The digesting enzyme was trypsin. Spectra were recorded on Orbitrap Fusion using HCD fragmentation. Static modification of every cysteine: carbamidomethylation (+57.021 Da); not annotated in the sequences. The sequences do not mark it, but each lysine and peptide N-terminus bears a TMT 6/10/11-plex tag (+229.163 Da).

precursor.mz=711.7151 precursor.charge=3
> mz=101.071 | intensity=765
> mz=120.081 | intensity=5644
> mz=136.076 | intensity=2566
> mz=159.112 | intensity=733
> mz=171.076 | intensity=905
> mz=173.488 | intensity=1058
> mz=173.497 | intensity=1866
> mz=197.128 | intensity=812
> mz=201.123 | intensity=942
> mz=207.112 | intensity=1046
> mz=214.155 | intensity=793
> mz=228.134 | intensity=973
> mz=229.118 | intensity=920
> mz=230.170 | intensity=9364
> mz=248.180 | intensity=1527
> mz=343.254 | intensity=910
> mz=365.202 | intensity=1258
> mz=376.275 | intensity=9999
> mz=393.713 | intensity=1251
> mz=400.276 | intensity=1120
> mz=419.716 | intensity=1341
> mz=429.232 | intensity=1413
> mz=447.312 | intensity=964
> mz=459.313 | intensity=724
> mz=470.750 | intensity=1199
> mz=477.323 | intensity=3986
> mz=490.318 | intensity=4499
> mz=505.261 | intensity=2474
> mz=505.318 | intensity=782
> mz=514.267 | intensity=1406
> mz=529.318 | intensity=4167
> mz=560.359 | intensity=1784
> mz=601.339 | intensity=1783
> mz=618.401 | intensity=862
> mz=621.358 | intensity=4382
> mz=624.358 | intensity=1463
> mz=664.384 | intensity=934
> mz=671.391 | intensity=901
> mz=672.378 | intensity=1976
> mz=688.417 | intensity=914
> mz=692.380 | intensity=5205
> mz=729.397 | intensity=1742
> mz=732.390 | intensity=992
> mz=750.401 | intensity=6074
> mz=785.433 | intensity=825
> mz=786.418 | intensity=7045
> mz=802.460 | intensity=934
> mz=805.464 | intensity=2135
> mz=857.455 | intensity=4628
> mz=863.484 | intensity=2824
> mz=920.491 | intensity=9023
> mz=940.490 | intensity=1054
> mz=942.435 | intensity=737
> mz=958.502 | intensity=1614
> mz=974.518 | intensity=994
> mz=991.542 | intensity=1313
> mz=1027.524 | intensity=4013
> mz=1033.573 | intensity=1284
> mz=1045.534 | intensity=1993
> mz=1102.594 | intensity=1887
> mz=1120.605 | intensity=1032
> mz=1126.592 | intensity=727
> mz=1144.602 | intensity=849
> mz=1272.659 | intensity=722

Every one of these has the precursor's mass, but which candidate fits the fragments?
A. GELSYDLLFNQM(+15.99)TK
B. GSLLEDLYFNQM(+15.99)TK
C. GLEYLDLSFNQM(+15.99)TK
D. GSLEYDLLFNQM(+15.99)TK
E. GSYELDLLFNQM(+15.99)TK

Candidate C: GLEYLDLSFNQM(+15.99)TK. Totals of matched b and y ions: 6 for A, 4 for B, 10 for C, 5 for D and 5 for E.

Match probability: 0.99
Assignments:
Q immonium 101.071
F immonium 120.081
Y immonium 136.076
tag ion 230.170
y(1) 376.275
b(2) 400.276
int. LDLS 429.232
y(2)-H2O 459.313
y(2) 477.323
int. YLDL 505.261
b(3) 529.318
y(3)-CH4SO 560.359
y(3) 624.358
a(4) 664.384
y(4)-CH4SO 688.417
b(4) 692.380
y(5)-CH4SO 802.460
b(5) 805.464
b(6) 920.491
b(7) 1033.573
b(8)-H2O 1102.594
b(8) 1120.605
Looks chimeric with: LEEAGGATSVQIEMNK/3 at m/z 712.38, with y(2) 490.318, b(3) 601.339, y(3) 621.358, b(4) 672.378, b(5) 729.397, y(4) 750.401, b(6) 786.418, b(7) 857.455, y(5) 863.484, b(8) 958.502, y(6) 991.542, b(9) 1045.534, b(10) 1144.602, b(11) 1272.659